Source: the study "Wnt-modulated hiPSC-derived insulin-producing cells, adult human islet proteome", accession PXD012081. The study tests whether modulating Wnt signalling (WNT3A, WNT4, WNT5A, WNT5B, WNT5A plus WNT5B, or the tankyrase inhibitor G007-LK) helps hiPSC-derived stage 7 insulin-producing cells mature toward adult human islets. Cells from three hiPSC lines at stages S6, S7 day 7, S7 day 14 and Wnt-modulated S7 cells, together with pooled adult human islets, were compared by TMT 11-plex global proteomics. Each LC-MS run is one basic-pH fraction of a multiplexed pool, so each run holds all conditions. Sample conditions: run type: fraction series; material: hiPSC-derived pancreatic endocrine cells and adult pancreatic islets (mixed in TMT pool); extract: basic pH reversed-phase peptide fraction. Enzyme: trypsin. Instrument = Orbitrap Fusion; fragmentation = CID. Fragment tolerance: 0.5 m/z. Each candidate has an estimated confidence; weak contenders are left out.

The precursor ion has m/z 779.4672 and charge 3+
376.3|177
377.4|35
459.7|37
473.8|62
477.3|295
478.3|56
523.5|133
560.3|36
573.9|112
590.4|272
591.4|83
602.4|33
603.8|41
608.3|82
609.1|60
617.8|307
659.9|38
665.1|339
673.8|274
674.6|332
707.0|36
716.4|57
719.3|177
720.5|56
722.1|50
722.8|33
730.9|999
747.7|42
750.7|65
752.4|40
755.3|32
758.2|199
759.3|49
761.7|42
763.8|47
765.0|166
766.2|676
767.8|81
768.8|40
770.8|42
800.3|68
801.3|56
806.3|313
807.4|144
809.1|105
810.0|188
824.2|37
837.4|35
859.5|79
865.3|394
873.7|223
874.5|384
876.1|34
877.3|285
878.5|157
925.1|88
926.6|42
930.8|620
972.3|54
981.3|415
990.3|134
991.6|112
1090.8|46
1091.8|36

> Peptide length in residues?
Number of residues: 16.

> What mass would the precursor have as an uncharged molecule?
2335.380 Da = 3 × (m/z − 1.00728).

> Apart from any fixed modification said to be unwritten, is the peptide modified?
Yes, it bears a TMT 6/10/11-plex tag on the N-terminus, a TMT 6/10/11-plex tag on K1, carbamidomethylation on C4 and a TMT 6/10/11-plex tag on K16.

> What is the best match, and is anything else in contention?
#1 [+229.1629]-K[+229.1629]AGC[+57.0215]AVTSLLASELTK[+229.1629]: 99%

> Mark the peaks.
y1 376.3 | y1 13C 377.4 | y2 477.3 | y2 13C 478.3 | b6 2+ 523.5 | b7 2+ 573.9 | y3 590.4 | y3 13C 591.4 | b8-H2O 2+ 608.3 | b8 2+ 617.8 | b9 2+ 673.8 | y4 719.3 | y4 13C 720.5 | b10 2+ 730.9 | b11 2+ 766.2 | y5 806.3 | y5 13C 807.4 | y6 877.3 | b14 2+ 930.8 | b15 2+ 981.3 | y7 990.3